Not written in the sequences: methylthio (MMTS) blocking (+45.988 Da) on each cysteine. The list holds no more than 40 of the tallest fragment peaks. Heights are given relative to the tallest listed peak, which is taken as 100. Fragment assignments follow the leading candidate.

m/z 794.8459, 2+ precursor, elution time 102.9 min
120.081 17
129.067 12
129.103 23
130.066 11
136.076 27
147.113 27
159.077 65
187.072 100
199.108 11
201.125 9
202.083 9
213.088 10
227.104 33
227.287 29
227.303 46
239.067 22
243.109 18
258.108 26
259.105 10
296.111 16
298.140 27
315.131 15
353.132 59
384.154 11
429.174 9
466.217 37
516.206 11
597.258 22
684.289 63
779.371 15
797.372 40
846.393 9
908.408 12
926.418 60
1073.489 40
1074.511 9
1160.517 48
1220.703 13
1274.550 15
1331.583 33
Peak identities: y1 +K at 147.113, y2 +C at 296.111, y3 +G at 353.132, y4 +I at 466.217, y5 +M at 597.258, y6 +S at 684.289, y7 +L at 797.372, y8 +E at 926.418, y9 +F at 1073.489, y10 +S at 1160.517, y11 +N at 1274.550, y12 +G at 1331.583, b2 +DA at 187.072, b3 +A at 258.108, b4 +G at 315.131, b5 +N at 429.174, b6 +S at 516.206, y1-H2O at 129.103, y8-H2O at 908.408, a2 at 159.077, int(AG) at 129.067, int(LS) at 201.125, int(NS) at 202.083, int(AGN) at 243.109, int(GNS) at 259.105, imm(F) at 120.081
Potential peptides:
  DAAGNSFELSMIGCK [99%]
Modifications: only the fixed ones | Molecular formula: C65H105N17O23S3 | Calculated mass: 1587.6731 Da | Matched intensity: 74% | Cleavages seen: 13 of 14 | Neutral mass: 1587.677 Da | Residues whose order the peaks leave open: D1-A2

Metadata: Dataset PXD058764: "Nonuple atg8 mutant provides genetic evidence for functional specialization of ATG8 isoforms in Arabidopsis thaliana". The sample was taken from Arabidopsis thaliana. The sample: strain: Col-0; material: seedlings, 7-day-old; extract: streptavidin pull-down of biotinylated proteins, on-bead trypsin digest. Digestion enzyme: trypsin. The instrument was Orbitrap Exploris 480, and the fragmentation method was HCD.